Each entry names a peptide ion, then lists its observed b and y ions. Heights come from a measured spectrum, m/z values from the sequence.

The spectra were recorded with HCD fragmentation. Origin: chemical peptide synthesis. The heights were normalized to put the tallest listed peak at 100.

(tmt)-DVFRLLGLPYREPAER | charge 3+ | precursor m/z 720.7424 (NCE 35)
MZ=175.119|INT=100.0 [y(1)],
MZ=345.197|INT=34.0 [b(1)],
MZ=374.221|INT=9.0 [b(4)++],
MZ=375.199|INT=4.0 [y(3)],
MZ=444.266|INT=9.0 [b(2)],
MZ=472.251|INT=45.0 [y(4)],
MZ=487.305|INT=5.0 [b(6)++],
MZ=509.259|INT=7.0 [y(8)++],
MZ=515.816|INT=6.0 [b(7)++],
MZ=572.358|INT=15.0 [b(8)++],
MZ=591.334|INT=7.0 [b(3)],
MZ=594.312|INT=3.0 [y(10)++],
MZ=601.294|INT=9.0 [y(5)],
MZ=620.884|INT=6.0 [b(9)++],
MZ=702.416|INT=8.0 [b(10)++],
MZ=707.396|INT=41.0 [y(12)++],
MZ=747.435|INT=5.0 [b(4)],
MZ=780.467|INT=7.0 [b(11)++],
MZ=844.988|INT=15.0 [b(12)++],
MZ=908.515|INT=11.0 [y(15)++],
MZ=929.033|INT=4.0 [b(14)++],
MZ=993.554|INT=44.0 [b(15)++],
MZ=1030.625|INT=6.0 [b(7)]

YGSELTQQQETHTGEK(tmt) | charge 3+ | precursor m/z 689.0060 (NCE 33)
MZ=221.092|INT=28.2 [b(2)],
MZ=308.124|INT=21.1 [b(3)],
MZ=376.276|INT=18.3 [y(1)],
MZ=400.727|INT=5.6 [y(5)++],
MZ=437.167|INT=14.1 [b(4)],
MZ=451.251|INT=7.0 [y(6)++],
MZ=505.318|INT=7.0 [y(2)],
MZ=515.772|INT=14.1 [y(7)++],
MZ=550.251|INT=4.2 [b(5)],
MZ=562.340|INT=33.8 [y(3)],
MZ=579.801|INT=12.7 [y(8)++],
MZ=643.831|INT=26.8 [y(9)++],
MZ=663.387|INT=36.6 [y(4)],
MZ=707.860|INT=22.5 [y(10)++],
MZ=758.384|INT=100.0 [y(11)++],
MZ=800.446|INT=22.5 [y(5)],
MZ=814.926|INT=50.7 [y(12)++],
MZ=879.447|INT=15.5 [y(13)++],
MZ=901.494|INT=12.7 [y(6)],
MZ=922.963|INT=11.3 [y(14)++],
MZ=951.474|INT=26.8 [y(15)++],
MZ=1030.537|INT=7.0 [y(7)]

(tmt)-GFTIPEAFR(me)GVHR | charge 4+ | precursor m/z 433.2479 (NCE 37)
MZ=175.119|INT=37.0 [y(1)],
MZ=287.192|INT=19.0 [b(1)],
MZ=312.178|INT=4.0 [y(2)],
MZ=361.533|INT=9.0 [y(9)+++],
MZ=393.230|INT=2.0 [y(6)++],
MZ=428.749|INT=31.0 [y(7)++],
MZ=434.260|INT=49.0 [b(2)],
MZ=468.268|INT=14.0 [y(4)],
MZ=493.270|INT=43.0 [y(8)++],
MZ=535.308|INT=100.0 [b(3)],
MZ=541.796|INT=90.0 [y(9)++],
MZ=648.392|INT=7.0 [b(4)]

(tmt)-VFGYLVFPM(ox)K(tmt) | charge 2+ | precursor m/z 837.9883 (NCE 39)
MZ=329.239|INT=100.0 [b(1)],
MZ=376.276|INT=52.5 [y(1)],
MZ=476.307|INT=40.7 [b(2)],
MZ=533.328|INT=45.8 [b(3)],
MZ=620.364|INT=44.1 [y(3)],
MZ=696.392|INT=86.4 [b(4)],
MZ=767.432|INT=16.9 [y(4)],
MZ=809.476|INT=98.3 [b(5)],
MZ=866.501|INT=6.8 [y(5)],
MZ=908.544|INT=81.3 [b(6)],
MZ=979.585|INT=1.7 [y(6)],
MZ=1055.613|INT=37.3 [b(7)],
MZ=1199.670|INT=1.7 [y(8)],
MZ=1346.738|INT=1.7 [y(9)]

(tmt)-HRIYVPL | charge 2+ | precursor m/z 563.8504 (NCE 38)
MZ=132.102|INT=3.0 [y(1)],
MZ=229.155|INT=100.0 [y(2)],
MZ=400.242|INT=42.0 [b(4)++],
MZ=449.777|INT=26.0 [b(5)++],
MZ=498.303|INT=11.0 [b(6)++],
MZ=636.414|INT=4.0 [b(3)],
MZ=799.478|INT=15.0 [b(4)],
MZ=898.546|INT=25.0 [b(5)]

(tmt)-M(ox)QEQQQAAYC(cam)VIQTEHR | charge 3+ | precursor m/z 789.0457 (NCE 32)
MZ=175.119|INT=27.1 [y(1)],
MZ=312.178|INT=41.4 [y(2)],
MZ=335.667|INT=1.4 [y(5)++],
MZ=377.206|INT=14.3 [b(1)],
MZ=392.209|INT=7.1 [y(6)++],
MZ=441.743|INT=5.7 [y(7)++],
MZ=505.264|INT=30.0 [b(2)],
MZ=521.759|INT=12.9 [y(8)++],
MZ=542.268|INT=34.3 [y(4)],
MZ=603.290|INT=14.3 [y(9)++],
MZ=634.307|INT=58.5 [b(3)],
MZ=638.809|INT=5.7 [y(10)++],
MZ=670.327|INT=62.8 [y(5)],
MZ=674.327|INT=2.9 [y(11)++],
MZ=762.365|INT=77.1 [b(4)],
MZ=783.411|INT=100.0 [y(6)],
MZ=882.479|INT=57.1 [y(7)],
MZ=890.424|INT=48.6 [b(5)],
MZ=1018.482|INT=20.0 [b(6)],
MZ=1042.510|INT=87.1 [y(8)],
MZ=1089.520|INT=21.4 [b(7)],
MZ=1160.557|INT=30.0 [b(8)],
MZ=1205.573|INT=74.3 [y(9)],
MZ=1276.610|INT=51.4 [y(10)],
MZ=1323.620|INT=7.1 [b(9)],
MZ=1347.647|INT=30.0 [y(11)],
MZ=1475.706|INT=7.1 [y(12)]

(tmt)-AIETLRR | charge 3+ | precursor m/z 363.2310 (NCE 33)
MZ=175.119|INT=100.0 [y(1)],
MZ=222.656|INT=6.2 [y(3)++],
MZ=273.180|INT=56.9 [y(4)++],
MZ=301.207|INT=53.9 [b(1)],
MZ=331.220|INT=4.6 [y(2)],
MZ=337.701|INT=3.1 [y(5)++],
MZ=394.243|INT=15.4 [y(6)++],
MZ=414.291|INT=50.8 [b(2)],
MZ=457.287|INT=16.9 [b(6)++],
MZ=543.334|INT=36.9 [b(3)],
MZ=545.352|INT=7.7 [y(4)],
MZ=644.382|INT=12.3 [b(4)],
MZ=674.394|INT=4.6 [y(5)],
MZ=757.466|INT=3.1 [b(5)]